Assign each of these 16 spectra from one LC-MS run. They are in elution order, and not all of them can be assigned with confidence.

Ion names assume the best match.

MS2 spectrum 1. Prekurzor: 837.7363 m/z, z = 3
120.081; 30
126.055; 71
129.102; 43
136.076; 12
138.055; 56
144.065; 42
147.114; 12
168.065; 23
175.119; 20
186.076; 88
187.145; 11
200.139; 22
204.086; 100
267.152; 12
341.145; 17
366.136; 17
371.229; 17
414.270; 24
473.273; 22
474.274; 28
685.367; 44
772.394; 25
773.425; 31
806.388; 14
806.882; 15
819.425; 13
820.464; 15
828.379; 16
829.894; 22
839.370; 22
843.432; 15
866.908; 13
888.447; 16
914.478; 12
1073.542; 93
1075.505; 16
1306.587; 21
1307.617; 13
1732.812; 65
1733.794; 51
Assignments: 175.119 (y1 +R), 685.367 (y7), 772.394 (y8 +S), 843.432 (y9 +A), 914.478 (y10 +A), 1306.587 (y13 +TMC(+57.02)), 1732.812 (y17), 866.908 (y17²⁺), 200.139 (b2 +AK), 414.270 (b4 +TL), 138.055 (HexNAc fragment), 144.065 (HexNAc fragment), 168.065 (HexNAc-2H2O), 186.076 (HexNAc-H2O), 204.086 (HexNAc), 366.136 (HexHexNAc), 1073.542 (Y0²⁺)
Call: AKTLPSEITMC(+57.02)AASPSASPAR, carrying O-linked sugar of composition HexNAc1Hex1 (+365.132 Da) at an undetermined site, probability 90%

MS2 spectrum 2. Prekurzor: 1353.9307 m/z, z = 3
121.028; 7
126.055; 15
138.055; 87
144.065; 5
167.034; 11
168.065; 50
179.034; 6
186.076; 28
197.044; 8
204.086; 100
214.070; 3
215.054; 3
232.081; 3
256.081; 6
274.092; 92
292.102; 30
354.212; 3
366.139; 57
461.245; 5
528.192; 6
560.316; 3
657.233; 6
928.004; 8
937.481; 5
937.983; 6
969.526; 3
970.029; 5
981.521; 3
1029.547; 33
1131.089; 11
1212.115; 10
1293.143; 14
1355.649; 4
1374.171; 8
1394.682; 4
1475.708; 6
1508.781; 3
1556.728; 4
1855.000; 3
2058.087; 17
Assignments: -
Call: no peptide assigned

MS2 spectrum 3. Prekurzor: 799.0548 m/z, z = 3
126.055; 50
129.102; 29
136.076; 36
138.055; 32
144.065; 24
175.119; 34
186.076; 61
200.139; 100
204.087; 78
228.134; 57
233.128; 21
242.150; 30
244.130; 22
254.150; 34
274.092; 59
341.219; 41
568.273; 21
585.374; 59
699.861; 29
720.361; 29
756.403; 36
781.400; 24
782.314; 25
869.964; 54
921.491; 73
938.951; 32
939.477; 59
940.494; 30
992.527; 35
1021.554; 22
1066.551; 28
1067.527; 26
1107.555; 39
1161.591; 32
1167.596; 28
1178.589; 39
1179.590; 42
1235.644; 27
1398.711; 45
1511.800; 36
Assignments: -
Call: not identified

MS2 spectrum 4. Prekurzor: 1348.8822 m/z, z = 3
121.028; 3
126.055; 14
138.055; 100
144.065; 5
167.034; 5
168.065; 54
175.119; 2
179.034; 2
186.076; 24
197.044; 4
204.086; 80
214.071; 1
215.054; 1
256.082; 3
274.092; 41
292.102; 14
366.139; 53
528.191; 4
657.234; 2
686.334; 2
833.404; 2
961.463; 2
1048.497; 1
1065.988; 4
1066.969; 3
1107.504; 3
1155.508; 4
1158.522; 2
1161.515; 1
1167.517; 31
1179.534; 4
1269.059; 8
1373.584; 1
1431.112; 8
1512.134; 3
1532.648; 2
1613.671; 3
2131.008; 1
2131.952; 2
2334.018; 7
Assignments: 175.119 (y1 +R), 686.334 (b6), 833.404 (b7 +F), 961.463 (b8 +Q), 1048.497 (b9 +S), 1179.534 (b10 +M), 1161.515 (b10-H2O), 1532.648 (b13-H2O), 138.055 (HexNAc fragment), 144.065 (HexNAc fragment), 168.065 (HexNAc-2H2O), 186.076 (HexNAc-H2O), 204.086 (HexNAc), 274.092 (NeuAc-H2O), 292.102 (NeuAc), 366.139 (HexHexNAc), 528.191 (Hex2HexNAc), 657.234 (HexHexNAcNeuAc), 1065.988 (Y0²⁺), 1167.517 (Y1²⁺), 1269.059 (Y2²⁺), 1431.112 (Y4²⁺), 1512.134 (Y5²⁺), 2334.018 (Y1)
Call: AVEEKEFQSMPN(+1913.68)C(+57.02)TSAFR, probability 90%

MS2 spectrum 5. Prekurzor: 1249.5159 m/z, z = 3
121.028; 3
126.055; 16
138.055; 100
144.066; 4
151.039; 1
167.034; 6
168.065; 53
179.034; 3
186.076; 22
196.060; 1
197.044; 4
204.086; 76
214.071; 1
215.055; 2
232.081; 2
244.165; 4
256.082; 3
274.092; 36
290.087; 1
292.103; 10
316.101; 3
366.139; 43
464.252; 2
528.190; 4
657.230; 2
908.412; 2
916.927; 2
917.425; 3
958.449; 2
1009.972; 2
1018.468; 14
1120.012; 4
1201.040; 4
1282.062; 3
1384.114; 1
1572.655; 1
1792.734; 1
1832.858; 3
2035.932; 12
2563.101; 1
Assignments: -
Call: no peptide assigned

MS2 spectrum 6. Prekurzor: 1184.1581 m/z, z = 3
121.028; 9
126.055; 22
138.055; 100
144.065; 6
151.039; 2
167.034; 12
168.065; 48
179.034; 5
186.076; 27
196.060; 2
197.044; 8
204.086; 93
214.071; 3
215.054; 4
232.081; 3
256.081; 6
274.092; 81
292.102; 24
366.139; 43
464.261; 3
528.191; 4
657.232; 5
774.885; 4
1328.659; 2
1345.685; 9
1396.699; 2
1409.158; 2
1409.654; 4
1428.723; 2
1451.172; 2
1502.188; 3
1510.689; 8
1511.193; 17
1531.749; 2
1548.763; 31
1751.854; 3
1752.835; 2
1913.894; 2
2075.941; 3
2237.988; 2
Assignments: -
Call: not identified

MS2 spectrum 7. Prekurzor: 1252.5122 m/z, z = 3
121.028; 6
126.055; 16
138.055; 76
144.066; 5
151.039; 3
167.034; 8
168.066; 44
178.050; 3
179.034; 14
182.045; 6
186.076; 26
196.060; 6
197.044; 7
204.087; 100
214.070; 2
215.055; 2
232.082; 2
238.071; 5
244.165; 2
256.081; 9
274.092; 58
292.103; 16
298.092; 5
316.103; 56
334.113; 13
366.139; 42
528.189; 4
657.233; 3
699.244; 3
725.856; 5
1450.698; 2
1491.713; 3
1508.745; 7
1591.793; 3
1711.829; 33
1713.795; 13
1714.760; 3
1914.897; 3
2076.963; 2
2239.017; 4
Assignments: -
Call: unassigned

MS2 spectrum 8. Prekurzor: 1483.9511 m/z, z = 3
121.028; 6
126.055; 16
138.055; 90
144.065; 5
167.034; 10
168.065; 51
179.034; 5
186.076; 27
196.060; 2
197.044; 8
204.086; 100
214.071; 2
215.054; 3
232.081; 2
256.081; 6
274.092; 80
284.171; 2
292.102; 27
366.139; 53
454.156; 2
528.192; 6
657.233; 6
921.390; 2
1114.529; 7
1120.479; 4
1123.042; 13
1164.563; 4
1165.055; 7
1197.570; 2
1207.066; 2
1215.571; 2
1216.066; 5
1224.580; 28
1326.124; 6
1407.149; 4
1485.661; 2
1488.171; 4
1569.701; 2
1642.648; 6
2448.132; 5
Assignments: -
Call: no confident match

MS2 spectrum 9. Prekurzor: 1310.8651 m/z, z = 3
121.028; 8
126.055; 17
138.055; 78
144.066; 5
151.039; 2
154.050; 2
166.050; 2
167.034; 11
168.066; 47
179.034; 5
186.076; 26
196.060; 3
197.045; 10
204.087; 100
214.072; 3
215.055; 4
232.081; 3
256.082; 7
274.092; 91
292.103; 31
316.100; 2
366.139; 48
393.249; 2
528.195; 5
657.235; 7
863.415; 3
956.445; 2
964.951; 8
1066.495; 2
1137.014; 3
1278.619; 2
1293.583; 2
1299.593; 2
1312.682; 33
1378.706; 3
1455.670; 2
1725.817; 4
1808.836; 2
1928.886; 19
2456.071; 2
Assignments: -
Call: unidentified

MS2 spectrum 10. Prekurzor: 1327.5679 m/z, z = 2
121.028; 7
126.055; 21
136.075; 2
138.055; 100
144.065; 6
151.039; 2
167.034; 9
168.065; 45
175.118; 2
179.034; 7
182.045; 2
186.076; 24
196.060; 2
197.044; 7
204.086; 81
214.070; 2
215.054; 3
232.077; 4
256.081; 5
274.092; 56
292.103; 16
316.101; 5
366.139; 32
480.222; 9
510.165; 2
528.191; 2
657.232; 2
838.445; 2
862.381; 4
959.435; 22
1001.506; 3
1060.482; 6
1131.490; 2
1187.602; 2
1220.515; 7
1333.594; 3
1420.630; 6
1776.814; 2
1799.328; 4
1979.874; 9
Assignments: 175.118 (y1 +R), 838.445 (y7), 1001.506 (y8 +Y), 1187.602 (y10 +SV), 138.055 (HexNAc fragment), 144.065 (HexNAc fragment), 168.065 (HexNAc-2H2O), 186.076 (HexNAc-H2O), 204.086 (HexNAc), 366.139 (HexHexNAc), 528.191 (Hex2HexNAc), 1776.814 (Y0), 1979.874 (Y1), 136.075 (imm(Y))
Call: SENGSDSVYSLQFTSR carrying about 876 Da of N-glycan of unsettled composition, taking the precursor as the M+1 isotope peak, probability 90%

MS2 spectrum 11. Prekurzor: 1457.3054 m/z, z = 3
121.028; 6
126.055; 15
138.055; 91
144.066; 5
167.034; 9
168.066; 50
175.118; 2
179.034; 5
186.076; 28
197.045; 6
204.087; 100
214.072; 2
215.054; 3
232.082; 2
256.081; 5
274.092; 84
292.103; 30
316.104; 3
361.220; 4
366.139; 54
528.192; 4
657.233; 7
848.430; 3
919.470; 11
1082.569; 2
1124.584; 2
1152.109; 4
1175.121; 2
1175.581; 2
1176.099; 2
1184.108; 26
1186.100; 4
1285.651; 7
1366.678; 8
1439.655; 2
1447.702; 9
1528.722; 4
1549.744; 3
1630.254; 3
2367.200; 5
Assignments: 175.118 (y1 +R), 361.220 (y3 +SV), 848.430 (b7), 919.470 (b8 +A), 138.055 (HexNAc fragment), 144.066 (HexNAc fragment), 168.066 (HexNAc-2H2O), 186.076 (HexNAc-H2O), 204.087 (HexNAc), 274.092 (NeuAc-H2O), 292.103 (NeuAc), 366.139 (HexHexNAc), 528.192 (Hex2HexNAc), 657.233 (HexHexNAcNeuAc), 1082.569 (Y0²⁺), 1184.108 (Y1²⁺), 1285.651 (Y2²⁺), 1366.678 (Y3²⁺), 1447.702 (Y4²⁺), 1528.722 (Y5²⁺), 2367.200 (Y1)
Call: KTLSWTMAPSALGVM(+15.99)N(+2204.77)VSVR isolated at M+1, probability 90%

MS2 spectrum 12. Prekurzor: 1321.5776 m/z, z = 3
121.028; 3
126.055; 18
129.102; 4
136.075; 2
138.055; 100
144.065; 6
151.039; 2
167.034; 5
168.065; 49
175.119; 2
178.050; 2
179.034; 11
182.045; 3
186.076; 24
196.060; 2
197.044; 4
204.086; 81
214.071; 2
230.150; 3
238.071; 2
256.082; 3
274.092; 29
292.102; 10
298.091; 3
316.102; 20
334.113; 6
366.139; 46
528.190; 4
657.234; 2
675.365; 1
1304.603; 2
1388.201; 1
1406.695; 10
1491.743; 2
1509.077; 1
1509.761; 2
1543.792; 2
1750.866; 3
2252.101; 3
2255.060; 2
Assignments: -
Call: no confident match

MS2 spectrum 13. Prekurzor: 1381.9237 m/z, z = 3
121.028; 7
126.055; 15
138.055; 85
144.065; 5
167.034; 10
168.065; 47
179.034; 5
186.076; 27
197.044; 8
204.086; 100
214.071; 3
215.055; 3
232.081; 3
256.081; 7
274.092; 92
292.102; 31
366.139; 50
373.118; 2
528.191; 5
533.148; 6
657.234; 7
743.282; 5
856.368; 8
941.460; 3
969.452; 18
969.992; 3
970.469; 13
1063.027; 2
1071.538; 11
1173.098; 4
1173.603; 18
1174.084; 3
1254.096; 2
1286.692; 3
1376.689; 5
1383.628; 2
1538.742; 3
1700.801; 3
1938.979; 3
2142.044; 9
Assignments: 373.118 (b3 +C(+57.02)PD), 533.148 (b4 +C(+57.02)), 743.282 (b6 +PI), 856.368 (b7 +L), 969.452 (b8 +I), 941.460 (a8), 138.055 (HexNAc fragment), 144.065 (HexNAc fragment), 168.065 (HexNAc-2H2O), 186.076 (HexNAc-H2O), 204.086 (HexNAc), 274.092 (NeuAc-H2O), 292.102 (NeuAc), 366.139 (HexHexNAc), 528.191 (Hex2HexNAc), 657.234 (HexHexNAcNeuAc), 969.992 (Y0²⁺), 1071.538 (Y1²⁺), 1254.096 (Y3²⁺), 1938.979 (Y0), 2142.044 (Y1)
Call: C(+57.02)PDC(+57.02)PILIPLN(+2204.77)NTNGLK, probability 90%

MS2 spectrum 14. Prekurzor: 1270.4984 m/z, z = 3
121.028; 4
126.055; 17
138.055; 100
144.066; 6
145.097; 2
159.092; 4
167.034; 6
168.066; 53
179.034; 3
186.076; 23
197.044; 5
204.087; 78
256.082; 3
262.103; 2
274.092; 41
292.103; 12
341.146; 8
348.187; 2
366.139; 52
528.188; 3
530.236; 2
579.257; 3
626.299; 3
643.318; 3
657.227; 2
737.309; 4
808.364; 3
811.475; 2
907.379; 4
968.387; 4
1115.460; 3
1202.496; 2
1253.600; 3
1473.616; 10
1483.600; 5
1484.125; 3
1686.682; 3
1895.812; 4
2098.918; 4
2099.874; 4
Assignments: -
Call: unknown

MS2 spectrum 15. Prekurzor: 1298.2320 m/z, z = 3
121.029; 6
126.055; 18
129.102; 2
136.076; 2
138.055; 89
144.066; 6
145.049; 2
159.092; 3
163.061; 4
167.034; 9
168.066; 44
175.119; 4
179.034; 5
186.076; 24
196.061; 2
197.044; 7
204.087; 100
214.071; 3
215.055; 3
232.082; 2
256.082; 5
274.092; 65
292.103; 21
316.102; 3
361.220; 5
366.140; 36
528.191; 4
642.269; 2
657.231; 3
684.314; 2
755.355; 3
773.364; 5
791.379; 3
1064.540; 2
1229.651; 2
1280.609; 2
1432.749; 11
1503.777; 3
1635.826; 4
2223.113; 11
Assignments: -
Call: no confident match

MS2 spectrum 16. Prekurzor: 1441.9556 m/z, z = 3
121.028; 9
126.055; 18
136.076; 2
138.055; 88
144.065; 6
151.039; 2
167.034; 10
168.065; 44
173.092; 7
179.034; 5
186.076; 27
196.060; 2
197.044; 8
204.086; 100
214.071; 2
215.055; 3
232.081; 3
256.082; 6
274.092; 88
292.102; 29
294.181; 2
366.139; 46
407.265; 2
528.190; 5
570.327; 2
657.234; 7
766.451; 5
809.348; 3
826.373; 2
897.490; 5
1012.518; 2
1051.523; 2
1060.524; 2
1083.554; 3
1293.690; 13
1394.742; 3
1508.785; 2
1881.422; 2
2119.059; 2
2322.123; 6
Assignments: 294.181 (y2 +FK), 407.265 (y3 +L), 570.327 (y4 +Y), 766.451 (y6 +PV), 897.490 (y7 +M), 1012.518 (y8 +D), 1083.554 (y9 +A), 1293.690 (y11 +PI), 1394.742 (y12 +T), 1508.785 (y13 +N), 826.373 (b7), 809.348 (b7-NH3), 138.055 (HexNAc fragment), 144.065 (HexNAc fragment), 168.065 (HexNAc-2H2O), 186.076 (HexNAc-H2O), 204.086 (HexNAc), 274.092 (NeuAc-H2O), 292.102 (NeuAc), 366.139 (HexHexNAc), 528.190 (Hex2HexNAc), 657.234 (HexHexNAcNeuAc), 2119.059 (Y0), 2322.123 (Y1), 136.076 (imm(Y))
Call: AVYYN(+2204.77)NTPIADMPVYLFK, probability 90%

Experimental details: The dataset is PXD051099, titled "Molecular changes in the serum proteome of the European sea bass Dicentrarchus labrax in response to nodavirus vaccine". This sample is of Dicentrarchus labrax origin. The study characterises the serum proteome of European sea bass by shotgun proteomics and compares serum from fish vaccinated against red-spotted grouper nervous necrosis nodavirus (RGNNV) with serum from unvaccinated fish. Sample details: material: blood serum. Digestion protease: trypsin. Spectra from Orbitrap Exploris 480.